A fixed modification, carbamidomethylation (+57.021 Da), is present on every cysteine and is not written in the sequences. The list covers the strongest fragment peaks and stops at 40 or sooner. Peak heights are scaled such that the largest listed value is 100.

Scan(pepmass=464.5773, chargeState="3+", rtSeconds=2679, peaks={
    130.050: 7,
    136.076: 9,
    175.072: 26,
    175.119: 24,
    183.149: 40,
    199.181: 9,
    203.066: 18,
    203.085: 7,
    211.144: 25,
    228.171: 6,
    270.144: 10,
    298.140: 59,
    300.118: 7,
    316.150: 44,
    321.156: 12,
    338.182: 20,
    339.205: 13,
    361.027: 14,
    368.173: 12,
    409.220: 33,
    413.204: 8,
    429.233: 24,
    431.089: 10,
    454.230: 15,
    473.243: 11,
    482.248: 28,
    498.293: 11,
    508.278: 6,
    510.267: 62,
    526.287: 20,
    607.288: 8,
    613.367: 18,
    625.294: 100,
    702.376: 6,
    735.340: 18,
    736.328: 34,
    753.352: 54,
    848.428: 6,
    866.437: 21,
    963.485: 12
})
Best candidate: DSLLPLQDTAYR
Estimated confidence: 0.99
Chemical formula: C61H98N16O21 | Theoretical neutral mass: 1390.7092 Da | Share of listed intensity explained: 88% | Bond coverage: 10 of 11 | Protein's organism: Homo sapiens | Measured neutral mass: 1390.710 Da | Residues whose order the peaks leave open: D1-S2
Identified fragments:
y(1): 175.12
y(2): 338.18
y(3): 409.22
y(4): 510.27
y(5): 625.29
y(6): 753.35
y(7): 866.44
y(8): 963.49
y(8)++: 482.25
b(2): 203.07
b(3): 316.15
b(4): 429.23
b(5): 526.29
y(2)-NH3: 321.16
y(5)-H2O: 607.29
y(6)-H2O: 735.34
y(6)-NH3: 736.33
y(6)-H2O++: 368.17
y(7)-H2O: 848.43
y(8)-H2O++: 473.24
b(3)-H2O: 298.14
b(5)-H2O: 508.28
a(2): 175.07
a(5): 498.29
int LP-CO: 183.15
int LP: 211.14
int PLQ: 339.21
int PLQD: 454.23
imm Y: 136.08

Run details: Origin (species): Homo sapiens. Proteins were digested with trypsin. Acquired with HCD fragmentation.